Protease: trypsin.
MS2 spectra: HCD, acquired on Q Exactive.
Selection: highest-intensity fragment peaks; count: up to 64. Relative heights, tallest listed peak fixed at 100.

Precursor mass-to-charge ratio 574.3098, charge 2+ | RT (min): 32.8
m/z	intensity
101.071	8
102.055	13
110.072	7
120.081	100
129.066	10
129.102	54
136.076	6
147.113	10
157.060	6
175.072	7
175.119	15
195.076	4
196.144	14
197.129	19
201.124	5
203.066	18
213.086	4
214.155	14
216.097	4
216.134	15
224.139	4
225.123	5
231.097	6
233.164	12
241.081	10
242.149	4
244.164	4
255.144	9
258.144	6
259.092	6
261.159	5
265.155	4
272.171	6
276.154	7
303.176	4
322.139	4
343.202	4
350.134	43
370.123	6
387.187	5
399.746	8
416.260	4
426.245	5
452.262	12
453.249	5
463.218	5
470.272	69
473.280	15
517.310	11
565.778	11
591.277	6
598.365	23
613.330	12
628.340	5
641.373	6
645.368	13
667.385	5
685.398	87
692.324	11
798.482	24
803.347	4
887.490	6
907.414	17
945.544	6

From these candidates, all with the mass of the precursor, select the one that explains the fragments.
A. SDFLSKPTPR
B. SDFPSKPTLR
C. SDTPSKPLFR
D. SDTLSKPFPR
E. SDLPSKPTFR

Option A. Count the b and y ions that match: 13 for A, 7 for B, 4 for C, 5 for D and 5 for E.

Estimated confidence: high
Assigned peaks: {"y1": 175.119, "y2": 272.171, "y4": 470.272, "y5": 598.365, "y6": 685.398, "y6(2+)": 343.202, "y7": 798.482, "y7(2+)": 399.746, "y8": 945.544, "y8(2+)": 473.280, "b2": 203.066, "b3": 350.134, "b4": 463.218, "y2-NH3": 255.144, "y4-H2O": 452.262, "y4-NH3": 453.249, "y6-H2O": 667.385, "a2": 175.072, "a3": 322.139, "int LS": 201.124, "int SK": 216.134, "int FL-CO": 233.164, "int FL": 261.159, "imm. F": 120.081}